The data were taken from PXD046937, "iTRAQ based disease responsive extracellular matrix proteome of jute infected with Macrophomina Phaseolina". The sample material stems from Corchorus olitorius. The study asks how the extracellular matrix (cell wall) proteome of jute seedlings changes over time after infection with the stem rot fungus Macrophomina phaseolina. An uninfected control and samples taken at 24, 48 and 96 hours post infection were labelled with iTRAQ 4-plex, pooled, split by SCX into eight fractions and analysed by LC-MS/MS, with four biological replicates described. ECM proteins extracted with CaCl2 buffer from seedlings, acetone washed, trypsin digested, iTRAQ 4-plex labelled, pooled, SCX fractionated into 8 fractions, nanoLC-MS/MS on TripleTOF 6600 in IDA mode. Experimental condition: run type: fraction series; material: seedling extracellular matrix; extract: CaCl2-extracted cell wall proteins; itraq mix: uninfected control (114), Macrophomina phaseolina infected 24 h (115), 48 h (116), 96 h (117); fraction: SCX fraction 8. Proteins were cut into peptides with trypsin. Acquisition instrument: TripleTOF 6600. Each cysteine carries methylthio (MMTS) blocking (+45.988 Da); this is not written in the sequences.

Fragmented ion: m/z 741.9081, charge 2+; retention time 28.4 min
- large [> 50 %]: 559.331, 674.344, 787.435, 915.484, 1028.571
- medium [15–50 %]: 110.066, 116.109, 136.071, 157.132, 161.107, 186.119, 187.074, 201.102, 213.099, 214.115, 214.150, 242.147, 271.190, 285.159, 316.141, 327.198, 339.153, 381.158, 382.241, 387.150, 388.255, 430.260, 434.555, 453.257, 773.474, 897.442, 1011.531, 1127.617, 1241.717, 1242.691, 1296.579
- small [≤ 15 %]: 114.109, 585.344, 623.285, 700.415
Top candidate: AGINVIQIDEAALR, probability 0.90
Explained intensity: 56% | Backbone bonds with an ion: 8 of 13 | Protein: 5-methyltetrahydropteroyltriglutamate--homocysteine S-methyltransferase (COLO4_28609, A0A1R3HJE1) | Position in protein: 597-610 | Precursor neutral mass: 1481.802 Da
Peak labels:
- 186.119: internal NV-CO
- 214.115: internal NV
- 214.150: a3
- 242.147: b3
- 285.159: internal GIN
- 327.198: internal INV
- 387.150: internal DEAA
- 430.260: y4
- 559.331: y5
- 674.344: y6
- 787.435: y7
- 915.484: y8
- 1011.531: y9-NH3
- 1028.571: y9
- 1127.617: y10
- 1241.717: y11